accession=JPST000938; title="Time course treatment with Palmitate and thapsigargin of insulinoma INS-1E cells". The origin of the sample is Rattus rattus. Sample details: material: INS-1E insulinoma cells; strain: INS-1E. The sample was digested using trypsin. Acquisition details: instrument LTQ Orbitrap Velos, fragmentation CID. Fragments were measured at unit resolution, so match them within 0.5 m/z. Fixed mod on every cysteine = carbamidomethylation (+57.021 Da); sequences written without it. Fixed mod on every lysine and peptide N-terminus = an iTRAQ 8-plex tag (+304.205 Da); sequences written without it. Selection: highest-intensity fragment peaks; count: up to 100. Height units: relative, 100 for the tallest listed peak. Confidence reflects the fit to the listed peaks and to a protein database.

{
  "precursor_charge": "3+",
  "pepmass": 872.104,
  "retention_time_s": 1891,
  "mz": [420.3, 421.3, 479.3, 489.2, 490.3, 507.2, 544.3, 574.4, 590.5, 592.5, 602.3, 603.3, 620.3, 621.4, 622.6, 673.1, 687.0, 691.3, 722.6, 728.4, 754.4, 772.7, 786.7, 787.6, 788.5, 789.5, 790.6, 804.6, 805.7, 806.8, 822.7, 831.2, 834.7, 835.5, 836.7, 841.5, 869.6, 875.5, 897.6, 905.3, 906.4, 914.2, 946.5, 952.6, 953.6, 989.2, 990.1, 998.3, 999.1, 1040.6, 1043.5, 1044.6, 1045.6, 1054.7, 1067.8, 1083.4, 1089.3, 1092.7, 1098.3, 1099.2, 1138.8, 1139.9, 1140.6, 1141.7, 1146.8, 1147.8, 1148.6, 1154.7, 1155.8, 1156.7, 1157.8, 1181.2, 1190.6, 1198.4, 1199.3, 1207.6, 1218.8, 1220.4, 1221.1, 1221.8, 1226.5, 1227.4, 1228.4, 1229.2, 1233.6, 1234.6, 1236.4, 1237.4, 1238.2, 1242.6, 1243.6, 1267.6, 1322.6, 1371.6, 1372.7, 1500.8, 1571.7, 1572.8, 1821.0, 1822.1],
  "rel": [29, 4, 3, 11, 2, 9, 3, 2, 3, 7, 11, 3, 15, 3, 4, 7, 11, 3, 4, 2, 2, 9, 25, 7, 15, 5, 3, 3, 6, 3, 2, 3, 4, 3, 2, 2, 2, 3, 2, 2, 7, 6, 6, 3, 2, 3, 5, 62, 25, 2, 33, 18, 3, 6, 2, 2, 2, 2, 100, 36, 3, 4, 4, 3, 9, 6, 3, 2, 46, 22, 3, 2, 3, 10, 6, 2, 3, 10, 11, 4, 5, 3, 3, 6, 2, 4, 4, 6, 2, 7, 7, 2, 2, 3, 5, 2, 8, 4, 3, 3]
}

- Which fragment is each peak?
  1098.3 is y21++; 998.3 is y19++; 1043.5 is y10+; 420.3 is b1+; 786.7 is b12++; 1044.6 is y10+ isotope; 788.5 is y7+; 620.3 is b3+; 602.3 is b3-H2O+; 1221.1 is b21++; 687.0 is b10++; 489.2 is b2-H2O+; 507.2 is b2+; 1571.7 is b12+; 1243.6 is b9+; 1242.6 is y12+; 1054.7 is y20++; 946.5 is y9+; 789.5 is y7+ isotope; 1372.7 is b10+; 1572.8 is b12+ isotope; 421.3 is b1+ isotope; 621.4 is b3+ isotope; 603.3 is b3-H2O+ isotope; 691.3 is y6+; 479.3 is a2+; 1371.6 is y13+; 804.6 is b5+; 875.5 is y8+; 490.3 is b2-H2O+ isotope; 1500.8 is y14+

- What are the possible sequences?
  DSLPSGPREEAQPASPSSVQDR
Estimated probability: 0.99
Competing matches: nothing close

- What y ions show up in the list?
  y6, y7, y8, y9, y10, y12, y13, y14, y19, y20 and y21.